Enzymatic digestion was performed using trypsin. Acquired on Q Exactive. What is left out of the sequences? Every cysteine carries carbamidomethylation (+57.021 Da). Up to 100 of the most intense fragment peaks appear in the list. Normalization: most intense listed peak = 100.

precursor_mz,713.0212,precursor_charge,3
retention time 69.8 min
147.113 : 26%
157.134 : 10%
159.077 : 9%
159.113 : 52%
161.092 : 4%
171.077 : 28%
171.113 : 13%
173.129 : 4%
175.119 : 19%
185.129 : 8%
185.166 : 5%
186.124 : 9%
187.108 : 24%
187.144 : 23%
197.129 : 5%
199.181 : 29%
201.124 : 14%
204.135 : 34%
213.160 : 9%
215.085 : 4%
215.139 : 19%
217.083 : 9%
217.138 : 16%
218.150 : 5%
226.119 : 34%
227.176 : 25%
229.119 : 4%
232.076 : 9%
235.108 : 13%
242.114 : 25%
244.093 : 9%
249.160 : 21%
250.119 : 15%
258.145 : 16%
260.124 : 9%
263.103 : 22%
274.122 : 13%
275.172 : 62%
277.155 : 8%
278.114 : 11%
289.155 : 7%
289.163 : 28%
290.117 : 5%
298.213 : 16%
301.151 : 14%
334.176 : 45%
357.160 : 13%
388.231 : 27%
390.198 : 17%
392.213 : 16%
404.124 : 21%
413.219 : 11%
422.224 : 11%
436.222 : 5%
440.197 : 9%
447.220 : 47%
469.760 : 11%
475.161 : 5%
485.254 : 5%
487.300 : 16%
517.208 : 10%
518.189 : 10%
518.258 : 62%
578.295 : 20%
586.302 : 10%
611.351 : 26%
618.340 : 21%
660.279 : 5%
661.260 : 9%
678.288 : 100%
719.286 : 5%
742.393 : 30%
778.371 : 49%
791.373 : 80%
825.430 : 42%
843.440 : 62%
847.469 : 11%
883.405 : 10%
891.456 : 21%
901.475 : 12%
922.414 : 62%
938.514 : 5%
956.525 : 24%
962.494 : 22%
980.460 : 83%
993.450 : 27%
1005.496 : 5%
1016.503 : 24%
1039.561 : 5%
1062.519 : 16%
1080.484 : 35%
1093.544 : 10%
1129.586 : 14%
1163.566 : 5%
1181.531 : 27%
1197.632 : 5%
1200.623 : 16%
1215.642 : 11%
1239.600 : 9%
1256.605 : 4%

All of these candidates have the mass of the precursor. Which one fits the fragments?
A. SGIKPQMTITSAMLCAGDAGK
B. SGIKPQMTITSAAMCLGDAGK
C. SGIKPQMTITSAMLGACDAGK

Result: A, SGIKPQMTITSAMLCAGDAGK.

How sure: firm
Peak assignments: {"y7": 678.288, "y8": 791.373, "b8": 843.440, "y6": 518.258, "y9": 922.414, "y3": 275.172, "y5": 447.220, "b8-H2O": 825.430, "y11": 1080.484, "y2": 204.135, "int(PQ)": 226.119, "b7": 742.393, "y10": 993.450, "y12": 1181.531, "y1": 147.113, "b6": 611.351, "int(TSA-H2O)": 242.114, "b9": 956.525, "y20-H2O++": 1016.503, "y2-NH3": 187.108, "int(TI-CO)": 187.144, "int(CAGD)": 404.124, "int(TI)": 215.139, "y4": 390.198, "b3": 258.145, "int(LC)": 274.122, "int(PQM)": 357.160, "b8-H2O++": 413.219, "b12": 1215.642, "b8++": 422.224, "b9-H2O++": 469.760, "int(AGD)": 244.093, "int(CA)": 232.076, "y7-NH3": 661.260, "int(SA)": 159.077, "y2-H2O": 186.124, "int(TSA)": 260.124, "int(TI-H2O)": 197.129, "int(SAM)": 290.117, "int(KPQM)": 485.254, "b9-H2O": 938.514, "b12-H2O": 1197.632, "b10-H2O": 1039.561, "y7-H2O": 660.279}
Probable co-eluting peptide: AVYLPSGSQWYR, charge 2, m/z 713.86; its peaks: b2 171.113, y1 175.119, b3 334.176, y7 883.405, y8 980.460, y9 1093.544, y10 1256.605